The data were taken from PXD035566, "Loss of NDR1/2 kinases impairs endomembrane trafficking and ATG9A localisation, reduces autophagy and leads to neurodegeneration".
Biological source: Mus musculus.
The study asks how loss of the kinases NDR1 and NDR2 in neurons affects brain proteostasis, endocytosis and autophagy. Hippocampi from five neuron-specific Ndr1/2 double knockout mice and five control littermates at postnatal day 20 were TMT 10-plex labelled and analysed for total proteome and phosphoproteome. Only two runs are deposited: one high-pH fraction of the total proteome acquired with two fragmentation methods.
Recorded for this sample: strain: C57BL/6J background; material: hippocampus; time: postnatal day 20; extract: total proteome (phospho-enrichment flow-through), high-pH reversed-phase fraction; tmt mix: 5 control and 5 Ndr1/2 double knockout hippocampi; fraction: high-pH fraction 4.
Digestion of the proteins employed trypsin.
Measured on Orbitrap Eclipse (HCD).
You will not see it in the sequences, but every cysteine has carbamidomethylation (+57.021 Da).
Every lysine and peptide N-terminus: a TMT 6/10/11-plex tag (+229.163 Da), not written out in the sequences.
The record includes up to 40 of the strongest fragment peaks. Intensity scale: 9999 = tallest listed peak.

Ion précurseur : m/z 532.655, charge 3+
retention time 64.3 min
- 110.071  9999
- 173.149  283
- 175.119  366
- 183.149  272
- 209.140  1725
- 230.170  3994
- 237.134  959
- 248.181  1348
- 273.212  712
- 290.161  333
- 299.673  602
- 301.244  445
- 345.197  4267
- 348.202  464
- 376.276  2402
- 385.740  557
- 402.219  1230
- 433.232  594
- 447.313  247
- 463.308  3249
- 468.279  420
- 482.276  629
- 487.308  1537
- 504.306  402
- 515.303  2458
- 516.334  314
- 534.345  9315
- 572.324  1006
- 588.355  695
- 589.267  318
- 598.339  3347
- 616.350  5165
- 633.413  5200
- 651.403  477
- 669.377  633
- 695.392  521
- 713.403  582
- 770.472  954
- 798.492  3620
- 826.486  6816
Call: ERTVTFLSGK, 80%
Fragment annotation:
376.276 → y1
633.413 → y4
616.350 → b3
482.276 → b6++
598.339 → b3-H2O
299.673 → b3-H2O++
588.355 → a3
230.170 → tag ion